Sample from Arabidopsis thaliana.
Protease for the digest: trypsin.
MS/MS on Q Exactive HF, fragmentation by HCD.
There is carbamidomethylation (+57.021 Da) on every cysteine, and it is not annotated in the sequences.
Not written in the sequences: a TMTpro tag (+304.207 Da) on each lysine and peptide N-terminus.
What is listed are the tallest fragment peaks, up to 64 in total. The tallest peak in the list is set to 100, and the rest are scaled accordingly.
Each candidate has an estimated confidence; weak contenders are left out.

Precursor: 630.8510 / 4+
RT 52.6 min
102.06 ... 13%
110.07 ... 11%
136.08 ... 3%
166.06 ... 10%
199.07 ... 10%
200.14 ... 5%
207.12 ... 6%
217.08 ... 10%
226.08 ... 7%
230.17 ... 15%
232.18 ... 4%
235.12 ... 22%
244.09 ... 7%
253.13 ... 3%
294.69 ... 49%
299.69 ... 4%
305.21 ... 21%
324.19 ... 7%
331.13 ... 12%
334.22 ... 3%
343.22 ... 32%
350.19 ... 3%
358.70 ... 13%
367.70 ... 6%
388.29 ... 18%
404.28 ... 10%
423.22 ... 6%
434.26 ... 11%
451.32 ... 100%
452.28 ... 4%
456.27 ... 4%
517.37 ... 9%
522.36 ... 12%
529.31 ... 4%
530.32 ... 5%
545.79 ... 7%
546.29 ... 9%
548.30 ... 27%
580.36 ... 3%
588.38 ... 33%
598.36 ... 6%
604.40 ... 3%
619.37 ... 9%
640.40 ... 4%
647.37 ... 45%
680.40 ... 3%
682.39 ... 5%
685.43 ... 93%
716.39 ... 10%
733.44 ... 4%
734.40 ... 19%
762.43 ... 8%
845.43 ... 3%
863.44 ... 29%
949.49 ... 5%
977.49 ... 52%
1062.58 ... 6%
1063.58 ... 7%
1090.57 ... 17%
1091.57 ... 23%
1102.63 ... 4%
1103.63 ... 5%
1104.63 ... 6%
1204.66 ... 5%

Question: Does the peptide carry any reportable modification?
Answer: None to report.

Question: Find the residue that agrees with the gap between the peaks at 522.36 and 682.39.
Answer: The spacing of 160.03 matches cysteine (C) with carbamidomethylation, whose residue mass is 160.03.

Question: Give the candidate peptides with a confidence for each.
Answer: VLSENKEDLSDCAK (99%)

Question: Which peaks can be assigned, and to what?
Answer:
102.06,imm. E
305.21,cleaved tag
404.28,b1
451.32,y1
517.37,b2
522.36,y2
604.40,b3
640.40,b6²⁺
682.39,y3
733.44,b4
762.43,b8²⁺
Probable co-eluting peptide: ENVSENLIPHK, 3+, precursor 630.03. Ions: b2 548.30, y2 588.38, b3 647.37, y3 685.43, b4 734.40, b5 863.44, b6 977.49, b7 1090.57